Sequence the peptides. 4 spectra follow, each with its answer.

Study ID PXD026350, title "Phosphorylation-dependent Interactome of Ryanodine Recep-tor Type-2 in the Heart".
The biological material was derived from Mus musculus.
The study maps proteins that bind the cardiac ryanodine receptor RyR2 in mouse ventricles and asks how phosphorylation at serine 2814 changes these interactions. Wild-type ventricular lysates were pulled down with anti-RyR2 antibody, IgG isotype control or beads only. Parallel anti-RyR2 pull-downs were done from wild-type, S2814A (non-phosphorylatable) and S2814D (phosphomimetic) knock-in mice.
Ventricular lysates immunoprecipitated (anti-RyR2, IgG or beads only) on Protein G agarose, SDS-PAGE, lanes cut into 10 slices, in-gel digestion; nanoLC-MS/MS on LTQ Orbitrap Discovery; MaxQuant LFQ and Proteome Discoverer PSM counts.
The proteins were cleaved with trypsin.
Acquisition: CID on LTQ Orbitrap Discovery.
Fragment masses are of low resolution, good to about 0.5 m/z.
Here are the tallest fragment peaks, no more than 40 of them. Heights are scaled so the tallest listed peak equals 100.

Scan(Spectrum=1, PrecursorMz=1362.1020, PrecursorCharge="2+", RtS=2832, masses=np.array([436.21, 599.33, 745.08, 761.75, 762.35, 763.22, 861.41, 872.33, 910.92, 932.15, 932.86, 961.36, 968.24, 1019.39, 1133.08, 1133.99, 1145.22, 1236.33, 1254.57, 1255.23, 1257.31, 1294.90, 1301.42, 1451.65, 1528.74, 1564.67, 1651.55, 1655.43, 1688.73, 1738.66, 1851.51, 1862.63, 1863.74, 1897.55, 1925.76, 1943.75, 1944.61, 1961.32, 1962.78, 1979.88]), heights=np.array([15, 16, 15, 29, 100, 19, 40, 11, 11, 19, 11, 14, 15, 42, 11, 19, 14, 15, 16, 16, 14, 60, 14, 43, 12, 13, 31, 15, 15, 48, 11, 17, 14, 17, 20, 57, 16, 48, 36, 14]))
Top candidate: SSSTAYM(ox)QLSSLTSEDSAVYYC(cam)TR - 99%
Molecular formula: C113H175N29O45S2
Bond coverage: 12 of 23
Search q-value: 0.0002
Neutral mass: 2722.189 Da
Peak identities:
436.21 → y3
599.33 → y4
762.35 → y5
763.22 → y5 iso1
861.41 → y6
872.33 → b8
932.15 → y7
968.24 → b9-NH3
1019.39 → y8
1254.57 → b12-H2O
1451.65 → y12
1564.67 → y13
1651.55 → y14
1738.66 → y15
1851.51 → y16
1862.63 → b18
1863.74 → b18 iso1
1943.75 → b19-H2O
1944.61 → b19-H2O iso1
1962.78 → y17-NH3
1979.88 → y17

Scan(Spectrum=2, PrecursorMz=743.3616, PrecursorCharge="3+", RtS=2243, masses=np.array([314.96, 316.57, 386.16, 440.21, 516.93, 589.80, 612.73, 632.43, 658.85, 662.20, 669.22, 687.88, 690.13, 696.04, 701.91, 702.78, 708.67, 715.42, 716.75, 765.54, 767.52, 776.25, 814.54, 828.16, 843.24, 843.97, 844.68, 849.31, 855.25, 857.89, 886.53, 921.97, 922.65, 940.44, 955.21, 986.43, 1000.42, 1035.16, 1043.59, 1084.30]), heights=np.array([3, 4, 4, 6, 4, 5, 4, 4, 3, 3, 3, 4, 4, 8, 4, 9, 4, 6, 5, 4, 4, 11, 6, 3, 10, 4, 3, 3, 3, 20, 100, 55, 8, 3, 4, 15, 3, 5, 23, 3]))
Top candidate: AANEAGYFNEEM(ox)APIEVKTK - 90%
Molecular formula: C97H150N24O34S
Bond coverage: 9 of 19
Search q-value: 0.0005
Protein: 3-ketoacyl-CoA thiolase, mitochondrial (Acaa2, Q8BWT1)
Position in protein: 192-211
Neutral mass: 2227.063 Da
Peak identities:
386.16 → b4
440.21 → b5-NH3
516.93 → y9++
696.04 → y18+++
702.78 → y12++
776.25 → y13++
814.54 → y7
857.89 → y14++
886.53 → y15++
921.97 → y16++
986.43 → y17++
1043.59 → y18++

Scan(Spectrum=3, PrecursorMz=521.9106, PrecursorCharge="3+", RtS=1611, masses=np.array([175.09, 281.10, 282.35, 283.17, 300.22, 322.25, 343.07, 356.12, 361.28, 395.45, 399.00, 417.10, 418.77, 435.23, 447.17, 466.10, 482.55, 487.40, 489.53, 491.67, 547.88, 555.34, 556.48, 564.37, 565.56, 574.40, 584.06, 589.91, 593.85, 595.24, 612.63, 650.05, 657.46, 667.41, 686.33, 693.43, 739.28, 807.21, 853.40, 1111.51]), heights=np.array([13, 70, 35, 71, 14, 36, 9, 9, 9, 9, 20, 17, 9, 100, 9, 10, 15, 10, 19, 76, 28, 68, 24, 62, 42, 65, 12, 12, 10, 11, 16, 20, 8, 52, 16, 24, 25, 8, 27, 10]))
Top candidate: ETGERPSNEEIM(ox)R - 98%
Molecular formula: C61H102N20O26S
Bond coverage: 8 of 12
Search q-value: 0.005
Protein: Mitochondrial proton/calcium exchanger protein (Letm1, Q9Z2I0)
Position in protein: 294-306
Neutral mass: 1562.710 Da
Peak identities:
175.09 → y1
322.25 → y2
395.45 → y6-H2O++
417.10 → b4
435.23 → y3
487.40 → y8-H2O++
491.67 → b9-H2O++
555.34 → b5-H2O
556.48 → b5-H2O iso1
564.37 → y4
574.40 → y9++
667.41 → y11++
686.33 → b12-H2O++
693.43 → y5
739.28 → b7-H2O
807.21 → y6
853.40 → b8-H2O
1111.51 → b10-H2O

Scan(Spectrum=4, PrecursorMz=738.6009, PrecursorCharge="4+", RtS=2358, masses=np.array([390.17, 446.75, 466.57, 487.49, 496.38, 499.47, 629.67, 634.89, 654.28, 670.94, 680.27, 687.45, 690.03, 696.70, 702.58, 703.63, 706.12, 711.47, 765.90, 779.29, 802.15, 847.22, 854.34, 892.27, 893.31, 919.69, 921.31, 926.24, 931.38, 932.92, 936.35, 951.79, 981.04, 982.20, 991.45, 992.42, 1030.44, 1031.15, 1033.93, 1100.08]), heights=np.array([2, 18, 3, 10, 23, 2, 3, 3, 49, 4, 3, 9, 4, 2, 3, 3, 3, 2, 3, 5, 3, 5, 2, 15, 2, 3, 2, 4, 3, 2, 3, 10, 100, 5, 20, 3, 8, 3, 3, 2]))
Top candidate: HVNGQDQIVPGLYAC(cam)GEAAC(cam)ASVHGANR - 90%
Molecular formula: C122H191N41O41S2
Bond coverage: 4 of 27
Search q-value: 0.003
Protein: Succinate dehydrogenase [ubiquinone] flavoprotein subunit, mitochondrial (Sdha, Q8K2B3)
Position in protein: 424-451
Neutral mass: 2950.374 Da
Peak identities:
446.75 → b8++
487.49 → y14+++ or b9-H2O++
496.38 → b9++
654.28 → y19+++
687.45 → y20+++
711.47 → b13++
765.90 → y15++
779.29 → b7
892.27 → b8
893.31 → b8 iso1
981.04 → y19++
991.45 → b9
992.42 → b9 iso1
1030.44 → y20++